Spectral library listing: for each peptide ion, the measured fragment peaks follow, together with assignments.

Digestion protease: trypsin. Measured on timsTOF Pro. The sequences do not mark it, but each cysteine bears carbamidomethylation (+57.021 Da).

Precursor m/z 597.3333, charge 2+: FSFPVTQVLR
    278.137  10
    280.162  11
    336.168  12
    342.654  11
    359.165  8
    361.157  8
    371.228  10
    415.229  9
    418.199  11
    424.276  13
    428.208  12
    432.689  6
    473.218  6
    477.816  9
    480.239  9
    480.645  6
    482.731  13
    497.677  7
    498.632  8
    504.698  12
    506.610  5
    515.184  8
    515.325  7 = y4
    527.176  8
    536.379  8
    538.639  9
    540.347  12
    565.294  17
    566.281  11
    585.296  8
    593.390  13
    604.343  4
    613.258  7
    616.374  41 = y5
    639.381  9
    649.342  15
    662.915  10
    685.350  7
    690.358  11
    715.376  6
    715.401  16
    715.448  7 = y6
    715.807  6
    716.422  5
    743.377  9
    771.419  5
    789.382  11 = b7-H2O
    797.479  9
    809.461  8
    812.488  100 = y7
    830.504  9
    846.904  18
    850.459  6
    853.397  5
    857.414  8
    876.430  7
    911.518  9
    917.504  13
    917.528  7
    928.568  4
    959.550  13 = y8
    1046.595  6 = y9
    1048.583  4
    1066.422  8
Assignment confidence: 99%